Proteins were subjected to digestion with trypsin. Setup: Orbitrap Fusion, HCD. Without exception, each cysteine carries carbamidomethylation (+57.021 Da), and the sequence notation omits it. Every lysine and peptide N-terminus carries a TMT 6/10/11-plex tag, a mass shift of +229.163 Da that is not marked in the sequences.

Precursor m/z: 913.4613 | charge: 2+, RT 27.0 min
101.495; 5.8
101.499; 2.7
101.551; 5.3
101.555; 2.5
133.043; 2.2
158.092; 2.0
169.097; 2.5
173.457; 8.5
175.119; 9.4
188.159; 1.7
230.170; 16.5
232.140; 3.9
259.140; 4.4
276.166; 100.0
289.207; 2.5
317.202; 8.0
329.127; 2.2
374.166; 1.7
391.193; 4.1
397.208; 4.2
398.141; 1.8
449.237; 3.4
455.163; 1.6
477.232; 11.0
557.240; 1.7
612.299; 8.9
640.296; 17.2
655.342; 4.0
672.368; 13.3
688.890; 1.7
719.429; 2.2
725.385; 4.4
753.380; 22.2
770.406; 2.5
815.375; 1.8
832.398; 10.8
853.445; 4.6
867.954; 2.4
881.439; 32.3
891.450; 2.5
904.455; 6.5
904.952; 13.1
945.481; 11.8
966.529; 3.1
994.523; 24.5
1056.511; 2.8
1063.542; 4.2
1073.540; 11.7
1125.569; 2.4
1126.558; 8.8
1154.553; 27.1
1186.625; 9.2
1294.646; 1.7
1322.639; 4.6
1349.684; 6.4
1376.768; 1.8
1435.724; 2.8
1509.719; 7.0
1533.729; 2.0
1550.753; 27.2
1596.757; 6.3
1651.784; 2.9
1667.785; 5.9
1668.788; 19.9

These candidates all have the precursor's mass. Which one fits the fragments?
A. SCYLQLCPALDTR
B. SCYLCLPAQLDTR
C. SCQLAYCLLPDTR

A, i.e. SCYLQLCPALDTR. Matched b and y fragment ions: 20 for A, 15 for B and 10 for C.

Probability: 99%
Ions assigned:
ion	m/z
Imm-C(cam)	133.043
y1-NH3+	158.092
internal PA	169.097
y1+	175.119
cleaved tag	230.170
y2-NH3+	259.140
y2+	276.166
a1+	289.207
b1+	317.202
internal CPA	329.127
y3-NH3+	374.166
y3+	391.193
internal PALD	397.208
a2+	449.237
b2+	477.232
a3+	612.299
b3+	640.296
y6-NH3+	655.342
y6+	672.368
a4+	725.385
b4+	753.380
y7-NH3+	815.375
y7+	832.398
a5+	853.445
b5+	881.439
p-H2O++	904.455
p-NH3++	904.952
y8+	945.481
a6+	966.529
b6+	994.523
y9-NH3+	1056.511
y9+	1073.540
a7+	1126.558
b7+	1154.553
y10+	1186.625
a9+	1294.646
b9+	1322.639
y11+	1349.684
b10+	1435.724
y12+	1509.719
b11-NH3+	1533.729
b11+	1550.753